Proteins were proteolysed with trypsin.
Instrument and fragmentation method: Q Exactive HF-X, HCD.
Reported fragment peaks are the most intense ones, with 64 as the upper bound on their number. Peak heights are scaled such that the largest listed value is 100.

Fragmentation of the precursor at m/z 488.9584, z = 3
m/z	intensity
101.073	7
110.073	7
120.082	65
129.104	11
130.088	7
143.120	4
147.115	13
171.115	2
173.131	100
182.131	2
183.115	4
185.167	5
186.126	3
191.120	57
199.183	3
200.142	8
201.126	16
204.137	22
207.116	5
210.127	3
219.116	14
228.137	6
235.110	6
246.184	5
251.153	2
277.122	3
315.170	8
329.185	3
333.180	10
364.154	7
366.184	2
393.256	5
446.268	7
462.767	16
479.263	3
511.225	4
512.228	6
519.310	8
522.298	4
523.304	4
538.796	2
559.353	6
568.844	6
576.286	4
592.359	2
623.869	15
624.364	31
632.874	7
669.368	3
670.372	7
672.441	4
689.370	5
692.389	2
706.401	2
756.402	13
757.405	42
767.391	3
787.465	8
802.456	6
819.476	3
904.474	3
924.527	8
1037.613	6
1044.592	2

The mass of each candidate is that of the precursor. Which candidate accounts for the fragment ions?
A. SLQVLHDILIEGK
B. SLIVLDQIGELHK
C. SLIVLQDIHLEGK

Answer: A
The b and y ion matches total 15 for A, 3 for B and 6 for C.

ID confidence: very strong
Labelled peaks: 101.073: imm(Q), 110.073: imm(H), 129.104: y1-H2O+, 130.088: y1-NH3+, 147.115: y1+, 173.131: a2+, 183.115: b2-H2O+, 186.126: y2-H2O+, 200.142: internal QV-CO, 201.126: b2+, 204.137: y2+, 228.137: internal QV, 251.153: internal LH, 315.170: y3-H2O+, 329.185: b3+, 333.180: y3+, 366.184: internal LHD, 446.268: y4+, 462.767: y8++, 519.310: y9++, 559.353: y5+, 568.844: y10++, 623.869: y11-H2O++, 624.364: y11-NH3++, 632.874: y11++, 672.441: y6+, 787.465: y7+, 924.527: y8+, 1037.613: y9+
Another precursor seems to contribute: AFSFEFVK (2+), giving 219.116: b2+, 246.184: y2+, 393.256: y3+, 522.298: y4+, 669.368: y5+, 756.402: y6+